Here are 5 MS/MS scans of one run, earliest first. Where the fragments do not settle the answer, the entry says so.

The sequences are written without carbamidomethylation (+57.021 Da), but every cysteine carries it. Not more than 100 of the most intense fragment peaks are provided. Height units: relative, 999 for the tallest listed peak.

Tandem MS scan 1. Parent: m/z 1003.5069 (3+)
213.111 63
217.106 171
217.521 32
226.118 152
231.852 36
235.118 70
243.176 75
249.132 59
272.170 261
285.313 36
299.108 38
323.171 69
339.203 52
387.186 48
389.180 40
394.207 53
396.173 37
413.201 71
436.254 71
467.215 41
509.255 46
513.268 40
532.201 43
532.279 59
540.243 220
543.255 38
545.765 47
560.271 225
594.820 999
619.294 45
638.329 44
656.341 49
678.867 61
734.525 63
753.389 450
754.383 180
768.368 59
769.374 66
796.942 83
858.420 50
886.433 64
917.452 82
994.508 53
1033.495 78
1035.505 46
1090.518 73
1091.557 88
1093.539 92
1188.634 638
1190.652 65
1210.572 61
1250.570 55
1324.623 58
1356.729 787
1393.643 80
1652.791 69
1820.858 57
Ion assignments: 226.118 internal-QP | 272.170 y2 | 323.171 internal-PPQ | 339.203 internal-LQP | 394.207 internal-QPAP | 413.201 b4 | 436.254 internal-PPQL | 560.271 b5 | 594.820 y11++ | 638.329 y6-H2O | 656.341 y6 | 678.867 y13++ | 753.389 y7 | 886.433 b9 | 1033.495 b10 | 1090.518 b11 | 1188.634 y11 | 1324.623 b13 | 1356.729 y13 | 1393.643 b14-H2O | 1652.791 b16 | 1820.858 b18
Proposed sequence: PSLDFPASAFGFSSLQPAPPQLPSPAEPR (good, 90%)
Organism: Homo sapiens

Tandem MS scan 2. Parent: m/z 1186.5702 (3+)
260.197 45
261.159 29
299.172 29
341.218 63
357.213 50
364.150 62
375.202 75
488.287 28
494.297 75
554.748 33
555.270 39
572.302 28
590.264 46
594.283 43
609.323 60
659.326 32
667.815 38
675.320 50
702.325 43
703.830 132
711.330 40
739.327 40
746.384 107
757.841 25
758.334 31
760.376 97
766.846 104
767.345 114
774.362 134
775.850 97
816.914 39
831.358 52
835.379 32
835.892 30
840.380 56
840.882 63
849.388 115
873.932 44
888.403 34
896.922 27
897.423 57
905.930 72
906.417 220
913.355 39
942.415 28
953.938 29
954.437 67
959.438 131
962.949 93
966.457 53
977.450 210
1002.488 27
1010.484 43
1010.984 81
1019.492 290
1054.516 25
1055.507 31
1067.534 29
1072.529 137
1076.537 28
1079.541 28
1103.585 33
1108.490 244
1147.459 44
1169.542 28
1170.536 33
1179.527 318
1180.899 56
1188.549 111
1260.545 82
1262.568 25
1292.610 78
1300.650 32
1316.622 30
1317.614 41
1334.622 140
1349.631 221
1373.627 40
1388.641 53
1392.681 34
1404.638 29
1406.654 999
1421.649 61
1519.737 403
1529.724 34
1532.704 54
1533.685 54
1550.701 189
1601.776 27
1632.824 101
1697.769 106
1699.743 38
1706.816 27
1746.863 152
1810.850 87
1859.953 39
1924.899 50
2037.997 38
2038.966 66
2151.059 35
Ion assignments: 260.197 y2 | 261.159 internal-FL | 299.172 internal-GQL | 341.218 internal-LNL | 357.213 b3 | 364.150 internal-FSE | 375.202 internal-FLN | 488.287 internal-FLNL | 494.297 y4 | 554.748 y9++ | 572.302 b5 | 590.264 y10++ | 594.283 b11++ | 609.323 y5 | 667.815 b12++ | 675.320 y12++ | 702.325 b13-H2O++ | 703.830 y13++ | 711.330 b13++ | 746.384 y6 | 760.376 y14++ | 766.846 b14-H2O++ | 767.345 b14-NH3++ | 774.362 b7 | 775.850 b14++ | 816.914 y15++ | 840.380 b15-H2O++ | 840.882 b15-H2O++ isotope | 849.388 b15++ | 873.932 y16++ | 888.403 y7-H2O | 896.922 b16-H2O++ | 897.423 b16-NH3++ | 905.930 b16++ | 906.417 y7 | 942.415 b9-NH3 | 953.938 b17-H2O++ | 954.437 b17-NH3++ | 959.438 b9 | 962.949 b17++ | 977.450 y8 | 1010.484 b18-H2O++ | 1010.984 b18-NH3++ | 1019.492 b18++ | 1054.516 b10-H2O | 1055.507 b10-NH3 | 1072.529 b10 | 1108.490 y9 | 1169.542 b11-H2O | 1170.536 b11-NH3 | 1179.527 y10 | 1292.610 y11 | 1316.622 b12-H2O | 1317.614 b12-H2O isotope | 1334.622 b12 | 1349.631 y12 | 1388.641 y13-H2O | 1404.638 b13-NH3 | 1406.654 y13 | 1421.649 b13 | 1519.737 y14 | 1550.701 b14 | 1632.824 y15 | 1697.769 b15 | 1746.863 y16 | 1810.850 b16 | 1859.953 y17 | 1924.899 b17 | 2151.059 b19
Proposed sequence: KLDTNSDGQLDFSEFLNLIGGLAMACHDSFLK picked at isotope +1 (good, 90%)
Organism: Homo sapiens

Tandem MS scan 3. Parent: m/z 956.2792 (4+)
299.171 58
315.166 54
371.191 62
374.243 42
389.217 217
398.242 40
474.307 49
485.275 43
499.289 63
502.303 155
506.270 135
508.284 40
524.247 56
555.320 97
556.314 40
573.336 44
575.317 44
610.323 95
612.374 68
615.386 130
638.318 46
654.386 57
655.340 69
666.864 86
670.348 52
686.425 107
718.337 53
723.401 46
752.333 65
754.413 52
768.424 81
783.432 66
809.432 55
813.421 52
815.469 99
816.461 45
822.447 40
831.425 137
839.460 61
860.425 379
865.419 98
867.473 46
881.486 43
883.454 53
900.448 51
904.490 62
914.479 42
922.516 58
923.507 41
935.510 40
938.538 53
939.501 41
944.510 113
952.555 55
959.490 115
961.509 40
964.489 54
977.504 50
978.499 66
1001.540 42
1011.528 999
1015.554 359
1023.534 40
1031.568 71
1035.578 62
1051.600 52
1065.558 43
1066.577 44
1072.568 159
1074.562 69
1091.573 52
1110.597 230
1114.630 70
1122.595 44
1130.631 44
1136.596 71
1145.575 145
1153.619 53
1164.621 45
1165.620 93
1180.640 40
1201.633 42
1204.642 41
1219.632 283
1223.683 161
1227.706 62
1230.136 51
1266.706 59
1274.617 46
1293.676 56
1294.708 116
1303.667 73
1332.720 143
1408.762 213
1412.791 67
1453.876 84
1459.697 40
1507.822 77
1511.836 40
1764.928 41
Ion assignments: 299.171 internal-QVA | 315.166 internal-SQV | 371.191 internal-LEQ | 374.243 internal-FIL | 389.217 b3 | 398.242 internal-VNAL | 474.307 a4 | 485.275 b4-NH3 | 502.303 b4 | 506.270 y9++ | 555.320 y5 | 615.386 b5 | 670.348 y6 | 686.425 b6 | 754.413 y14++ | 783.432 y7 | 809.432 y15-H2O++ | 815.469 b7 | 914.479 y8 | 939.501 y17++ | 944.510 b8 | 1011.528 y9 | 1031.568 y19++ | 1072.568 b9 | 1110.597 y10 | 1201.633 b10-H2O | 1219.632 b10 | 1223.683 y11 | 1294.708 y12 | 1332.720 b11 | 1408.762 y13 | 1507.822 y14 | 1764.928 y16
Proposed sequence: LQFILAEEQFILSQVALLEQVNALVPMLDSAHIK picked at isotope +1 (good, 90%)
Organism: Homo sapiens

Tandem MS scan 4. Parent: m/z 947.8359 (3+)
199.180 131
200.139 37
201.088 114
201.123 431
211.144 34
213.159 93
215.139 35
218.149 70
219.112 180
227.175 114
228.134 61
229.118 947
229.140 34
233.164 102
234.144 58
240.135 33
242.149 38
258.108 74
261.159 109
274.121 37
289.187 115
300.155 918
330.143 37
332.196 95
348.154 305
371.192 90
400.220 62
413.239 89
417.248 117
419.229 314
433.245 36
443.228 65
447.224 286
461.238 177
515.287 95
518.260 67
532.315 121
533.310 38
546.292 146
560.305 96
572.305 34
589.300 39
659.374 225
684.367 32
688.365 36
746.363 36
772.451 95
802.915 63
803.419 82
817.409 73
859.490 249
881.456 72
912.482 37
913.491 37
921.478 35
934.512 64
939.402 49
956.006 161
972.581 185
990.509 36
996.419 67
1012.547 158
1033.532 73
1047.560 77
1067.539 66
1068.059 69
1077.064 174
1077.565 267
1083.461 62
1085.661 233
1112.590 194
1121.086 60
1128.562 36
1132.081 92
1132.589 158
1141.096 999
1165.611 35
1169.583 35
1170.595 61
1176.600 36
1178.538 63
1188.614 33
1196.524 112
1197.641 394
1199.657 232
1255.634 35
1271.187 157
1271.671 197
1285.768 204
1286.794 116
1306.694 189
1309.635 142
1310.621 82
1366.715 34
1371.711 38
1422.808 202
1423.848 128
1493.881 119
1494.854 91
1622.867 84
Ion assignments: 199.180 internal-II-CO | 200.139 y2-H2O | 201.088 internal-EA | 201.123 a2 | 218.149 y2 | 219.112 internal-AF | 227.175 internal-II | 229.118 b2 | 233.164 internal-FL-CO | 242.149 internal-LGA | 258.108 internal-QE | 261.159 internal-FL | 274.121 internal-LC | 289.187 y3 | 300.155 b3 | 330.143 internal-EAF-H2O | 332.196 internal-AFL | 348.154 internal-EAF | 371.192 internal-LEQ | 400.220 y4-NH3 | 417.248 y4 | 419.229 a4 | 447.224 b4 | 461.238 internal-EAFL | 532.315 a5 | 546.292 y5 | 560.305 b5 | 659.374 y6 | 688.365 b7 | 772.451 y7 | 817.409 b8 | 859.490 y8 | 912.482 b9-H2O | 913.491 b9-H2O isotope | 956.006 y17++ | 972.581 y9 | 1012.547 y18++ | 1068.059 y19-H2O++ | 1077.064 y19++ | 1077.565 y19++ isotope | 1085.661 y10 | 1112.590 y20++ | 1132.081 y21-H2O++ | 1132.589 y21-NH3++ | 1141.096 y21++ | 1197.641 y22++ | 1271.187 y23++ | 1285.768 y12 | 1306.694 y24++ | 1493.881 y14
Proposed sequence: VEAFLGAELCQEAHSIILSILEQAAK picked at isotope +1 (good, 90%)

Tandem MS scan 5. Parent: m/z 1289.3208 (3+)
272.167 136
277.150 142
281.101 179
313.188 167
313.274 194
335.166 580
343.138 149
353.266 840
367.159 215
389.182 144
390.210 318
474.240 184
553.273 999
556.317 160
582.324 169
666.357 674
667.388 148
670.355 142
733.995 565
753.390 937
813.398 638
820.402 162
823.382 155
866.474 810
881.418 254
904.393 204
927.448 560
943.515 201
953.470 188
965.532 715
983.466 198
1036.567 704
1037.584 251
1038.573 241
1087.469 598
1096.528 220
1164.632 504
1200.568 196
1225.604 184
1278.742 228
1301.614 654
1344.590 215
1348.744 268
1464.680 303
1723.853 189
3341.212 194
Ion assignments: 313.188 internal-AIQ | 389.182 internal-EKM | 390.210 y4 | 474.240 internal-MTQI | 553.273 y5 | 666.357 y6 | 753.390 y7 | 813.398 b7-H2O | 866.474 y8 | 965.532 y9 | 1036.567 y10 | 1164.632 y11 | 1348.744 y13
Proposed sequence: ANREKMTQIM(ox)FETFNVPAMYVAIQAVLSLYASGR (fair, 65%); ANREKMTQIMFETFNVPAM(ox)YVAIQAVLSLYASGR (speculative, 15%); ANREKM(ox)TQIMFETFNVPAMYVAIQAVLSLYASGR (speculative, 10%)
The fragments leave the site open.

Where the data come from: Source organism: Homo sapiens. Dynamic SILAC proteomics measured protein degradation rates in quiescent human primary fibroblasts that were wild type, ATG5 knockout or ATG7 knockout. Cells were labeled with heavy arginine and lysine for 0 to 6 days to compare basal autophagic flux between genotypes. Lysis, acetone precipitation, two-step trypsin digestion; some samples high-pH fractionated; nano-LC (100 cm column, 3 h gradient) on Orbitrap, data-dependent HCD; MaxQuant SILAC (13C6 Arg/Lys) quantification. The protein sample was treated with trypsin for digestion. The peptide ions were fragmented by HCD.